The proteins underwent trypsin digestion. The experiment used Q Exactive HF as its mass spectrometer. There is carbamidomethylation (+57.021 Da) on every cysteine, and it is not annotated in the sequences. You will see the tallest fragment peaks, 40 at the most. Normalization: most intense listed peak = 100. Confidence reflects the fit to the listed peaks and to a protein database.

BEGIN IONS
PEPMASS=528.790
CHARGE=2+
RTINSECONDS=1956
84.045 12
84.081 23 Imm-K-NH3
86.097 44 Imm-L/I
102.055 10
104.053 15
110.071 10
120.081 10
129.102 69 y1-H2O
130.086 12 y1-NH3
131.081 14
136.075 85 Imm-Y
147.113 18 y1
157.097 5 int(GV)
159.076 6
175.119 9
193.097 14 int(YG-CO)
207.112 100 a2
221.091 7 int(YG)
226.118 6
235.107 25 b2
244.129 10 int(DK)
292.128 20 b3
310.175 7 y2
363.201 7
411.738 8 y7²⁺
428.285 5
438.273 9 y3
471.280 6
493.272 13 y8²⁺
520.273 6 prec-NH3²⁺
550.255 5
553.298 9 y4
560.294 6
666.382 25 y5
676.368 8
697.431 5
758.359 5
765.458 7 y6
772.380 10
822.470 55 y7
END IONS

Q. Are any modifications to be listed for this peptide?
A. Negative.

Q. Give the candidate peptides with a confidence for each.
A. AYGVLDKYK [99%]

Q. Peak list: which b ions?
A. b2 and b3.

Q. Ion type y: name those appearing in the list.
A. y1, y2, y3, y4, y5, y6, y7 and y8.

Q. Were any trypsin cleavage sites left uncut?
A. The chain stayed uncut after K7, which makes 1.